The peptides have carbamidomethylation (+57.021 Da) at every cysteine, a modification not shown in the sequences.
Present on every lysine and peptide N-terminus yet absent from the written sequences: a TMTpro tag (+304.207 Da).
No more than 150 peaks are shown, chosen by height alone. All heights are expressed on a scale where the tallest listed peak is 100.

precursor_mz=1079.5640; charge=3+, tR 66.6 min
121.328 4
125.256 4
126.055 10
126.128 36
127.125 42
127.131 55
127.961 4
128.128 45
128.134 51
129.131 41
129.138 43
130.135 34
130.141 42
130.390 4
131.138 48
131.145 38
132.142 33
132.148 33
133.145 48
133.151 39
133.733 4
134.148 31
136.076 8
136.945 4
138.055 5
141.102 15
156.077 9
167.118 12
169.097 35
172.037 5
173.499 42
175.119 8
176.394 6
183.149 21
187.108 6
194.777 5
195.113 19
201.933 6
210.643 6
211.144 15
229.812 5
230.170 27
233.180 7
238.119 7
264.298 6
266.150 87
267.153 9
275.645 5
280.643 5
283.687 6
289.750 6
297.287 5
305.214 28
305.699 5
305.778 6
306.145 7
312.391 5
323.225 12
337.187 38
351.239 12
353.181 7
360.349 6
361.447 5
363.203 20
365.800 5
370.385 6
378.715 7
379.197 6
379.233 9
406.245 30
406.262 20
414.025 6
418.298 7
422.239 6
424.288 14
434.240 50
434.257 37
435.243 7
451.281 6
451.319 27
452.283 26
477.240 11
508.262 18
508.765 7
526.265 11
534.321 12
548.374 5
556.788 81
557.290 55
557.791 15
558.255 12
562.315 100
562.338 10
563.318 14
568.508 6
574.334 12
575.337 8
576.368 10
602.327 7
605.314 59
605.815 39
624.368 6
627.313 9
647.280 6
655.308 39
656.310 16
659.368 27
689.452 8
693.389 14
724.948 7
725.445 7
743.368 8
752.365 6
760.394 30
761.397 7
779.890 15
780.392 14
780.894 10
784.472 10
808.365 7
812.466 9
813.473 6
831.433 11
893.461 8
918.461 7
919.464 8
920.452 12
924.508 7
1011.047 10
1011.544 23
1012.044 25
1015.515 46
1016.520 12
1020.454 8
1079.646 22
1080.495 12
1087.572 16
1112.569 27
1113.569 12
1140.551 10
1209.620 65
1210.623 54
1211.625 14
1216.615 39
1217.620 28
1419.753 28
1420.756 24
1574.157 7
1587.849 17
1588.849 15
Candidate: EQPPPAYEPPAPAPAPLPPPSAPSVQSSR
Confidence: 0.99
Could also be: none in contention
Mods: only the fixed ones
Chemical formula: C141[13C]7H227N35[15N]2O44
Intensity explained: 76%
Backbone bonds with an ion: 16 of 28
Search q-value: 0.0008
From protein: Secretory carrier-associated membrane protein (Scamp3, E9PTW1)
Position in protein: 48-76
Precursor neutral mass: 3235.670 Da
Order not fixed by the main ion series: P4-A6, P9-A13, P14-A15, P16-L17, P23-V25, Q26-S28
Annotated peaks:
mz,ion
562.315,b(2)
266.150,int(PPA)
556.788,y(11)++
1209.620,y(12)
605.314,y(12)++
557.290,y(11)++ M+1
127.131,tag reporter
1210.623,y(12) M+1
128.134,tag reporter
434.240,int(PPAPA)
133.145,tag reporter
131.138,tag reporter
1015.515,y(10)
128.128,tag reporter
129.138,tag reporter
127.125,tag reporter
130.141,tag reporter
129.131,tag reporter
133.151,tag reporter
1216.615,b(8)
655.308,int(PPPAYE)
605.815,y(12)++ M+1
131.145,tag reporter
337.187,int(PAPA)
434.257,b(1)
126.128,tag reporter
169.097,int(PA)
130.135,tag reporter
132.142,tag reporter
132.148,tag reporter
134.148,tag reporter
760.394,y(7)
1217.620,b(8) M+1
1419.753,y(14)
305.214,cleaved tag
659.368,b(3)
1112.569,y(11)
1012.044,y(21)++ M+2
1420.756,y(14) M+1
1011.544,y(21)++ M+1
183.149,int(PL-CO)
363.203,int(PPPA)
406.262,a(1)
195.113,int(PP)
508.262,y(10)++
1587.849,y(16)
1087.572,b(7)
656.310,int(PPPAYE) M+1
141.102,int(PA-CO)
1588.849,y(16) M+1
557.791,y(11)++ M+2
211.144,int(PL)
1211.625,y(12) M+2
563.318,b(2) M+1
1113.569,y(11) M+1
1016.520,y(10) M+1
167.118,int(PP-CO)
534.321,a(2)
558.255,int(PPAYE)
831.433,y(8)
526.265,int(PPPAY)
477.240,y(4)
1011.047,y(21)++
379.233,int(PAPL)
267.153,int(PPA) M+1
919.464,y(9) M+1
175.119,y(1)
136.076,imm. Y
743.368,y(7)-NH3
508.765,y(10)++ M+1
761.397,y(7) M+1
918.461,y(9)
353.181,int(PPSA)
924.508,b(6)
435.243,int(PPAPA) M+1
379.197,int(PPPS)
187.108,int(SV)

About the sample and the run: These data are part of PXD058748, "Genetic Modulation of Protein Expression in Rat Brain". This one is from Rattus norvegicus. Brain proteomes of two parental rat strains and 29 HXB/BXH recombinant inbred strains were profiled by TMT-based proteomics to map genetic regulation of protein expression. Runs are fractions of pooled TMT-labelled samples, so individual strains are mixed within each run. Proteolysis: trypsin. Fragmentation by HCD; spectra measured on Orbitrap Fusion.